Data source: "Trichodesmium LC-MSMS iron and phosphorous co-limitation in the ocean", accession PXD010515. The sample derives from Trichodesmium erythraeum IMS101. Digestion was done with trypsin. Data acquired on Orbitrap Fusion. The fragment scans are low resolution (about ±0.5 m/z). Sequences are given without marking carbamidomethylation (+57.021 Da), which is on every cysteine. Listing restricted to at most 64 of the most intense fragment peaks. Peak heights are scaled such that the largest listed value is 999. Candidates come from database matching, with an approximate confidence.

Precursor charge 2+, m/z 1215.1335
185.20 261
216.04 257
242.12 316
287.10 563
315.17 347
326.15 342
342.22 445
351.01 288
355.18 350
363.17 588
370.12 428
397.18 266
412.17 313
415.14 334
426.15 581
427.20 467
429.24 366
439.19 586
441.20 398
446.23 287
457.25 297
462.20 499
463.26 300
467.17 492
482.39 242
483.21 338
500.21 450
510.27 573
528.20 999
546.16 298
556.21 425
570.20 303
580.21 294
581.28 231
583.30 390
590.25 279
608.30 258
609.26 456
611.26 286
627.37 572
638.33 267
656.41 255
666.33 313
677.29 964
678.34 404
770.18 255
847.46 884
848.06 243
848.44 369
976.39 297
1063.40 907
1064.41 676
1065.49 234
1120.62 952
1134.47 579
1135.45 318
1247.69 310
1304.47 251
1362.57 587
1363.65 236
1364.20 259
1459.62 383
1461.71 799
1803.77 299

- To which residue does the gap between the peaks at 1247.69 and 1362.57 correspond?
  The difference is 114.88, which corresponds to aspartate (D), residue mass 115.03.

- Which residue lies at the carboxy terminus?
  Residue: lysine (K).

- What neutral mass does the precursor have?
  The neutral mass is 2428.252 Da, from (m/z − 1.00728) × 2.

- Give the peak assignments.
  363.17 y3+ +SEK, 462.20 y4+ +V, 590.25 y5+ +Q, 677.29 y6+ +S, 847.46 y8+ +GI, 976.39 y9+ +E, 1063.40 y10+ +S, 1134.47 y11+ +A, 1247.69 y12+ +L, 1362.57 y13+ +D, 1461.71 y14+ +V, 216.04 b3+ +ASG, 287.10 b4+ +A, 415.14 b6+ +AG, 528.20 b7+ +L, 627.37 b8+ +V, 397.18 b6-H2O+, 510.27 b7-H2O+, 609.26 b8-H2O+, 666.33 b9-H2O+, 500.21 a7+, 656.41 a9+, 678.34 y6+ isotope, 1064.41 y10+ isotope, 1135.45 y11+ isotope, 1363.65 y13+ isotope

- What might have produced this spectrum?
  ASGAAGLVGGQVVDLASEGISQVSEK (99%)

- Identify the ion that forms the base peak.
  The ion at m/z 528.20 is b7+, corresponding to the first 7 residues (ASGAAGL), charge 1+.

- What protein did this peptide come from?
  dimethylallyltranstransferase (Tery_4173, Q10X45), residues 168 to 193.

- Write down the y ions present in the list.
  y3, y4, y5, y6, y8, y9, y10, y11, y12, y13 and y14.